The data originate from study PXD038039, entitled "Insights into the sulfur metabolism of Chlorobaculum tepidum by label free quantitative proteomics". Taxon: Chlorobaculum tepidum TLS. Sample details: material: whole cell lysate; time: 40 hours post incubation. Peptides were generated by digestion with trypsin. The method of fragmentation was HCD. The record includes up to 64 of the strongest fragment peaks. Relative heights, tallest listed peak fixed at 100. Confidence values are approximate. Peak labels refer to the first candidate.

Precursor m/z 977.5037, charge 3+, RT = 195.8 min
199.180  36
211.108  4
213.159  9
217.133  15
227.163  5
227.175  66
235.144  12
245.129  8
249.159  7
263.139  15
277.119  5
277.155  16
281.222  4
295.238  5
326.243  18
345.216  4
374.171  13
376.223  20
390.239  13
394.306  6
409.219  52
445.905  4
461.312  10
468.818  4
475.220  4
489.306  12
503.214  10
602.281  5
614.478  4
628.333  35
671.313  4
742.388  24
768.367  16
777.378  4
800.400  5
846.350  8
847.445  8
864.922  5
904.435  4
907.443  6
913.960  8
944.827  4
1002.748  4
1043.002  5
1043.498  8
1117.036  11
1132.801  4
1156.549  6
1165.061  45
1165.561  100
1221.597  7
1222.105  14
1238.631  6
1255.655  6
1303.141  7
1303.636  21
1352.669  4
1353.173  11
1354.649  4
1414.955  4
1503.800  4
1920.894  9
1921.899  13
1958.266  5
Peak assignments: 409.219 (y3+), 671.313 (y5+), 768.367 (y6+), 1255.655 (y10+), 628.333 (y10++), 742.388 (y12++), 913.960 (y15++), 1043.002 (y17++), 1165.061 (y19++), 1221.597 (y20++), 1303.141 (y21++), 1352.669 (y22++), 227.175 (b2+), 326.243 (b3+), 489.306 (b4+), 907.443 (y7-NH3+), 1238.631 (y10-NH3+), 1156.549 (y19-NH3++), 199.180 (a2+), 461.312 (a4+), 213.159 (int LV), 217.133 (int PF-CO), 235.144 (int VY-CO), 245.129 (int PF), 249.159 (int YL-CO), 263.139 (int VY), 277.119 (int FE), 277.155 (int YL), 374.171 (int PFE), 376.223 (int LVY), 503.214 (int PFEE), 602.281 (int PFEEV), 1043.498 (y17++ isotope), 1165.561 (y19++ isotope), 1222.105 (y20++ isotope), 1303.636 (y21++ isotope), 1353.173 (y22++ isotope)
Top hit: ILVYLPFEEVEDIDAFLRPFDAYR
Chance of being right: 90%
Calculated mass: 2929.4902 Da | Explained intensity: 81% | Cleavages seen: 11 of 23 | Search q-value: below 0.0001 | Taxon: Chlorobaculum tepidum | Order not shown by the fragments: P6-F7, V10-D12, I13-D14, A15-R18, F20-D21, A22-R24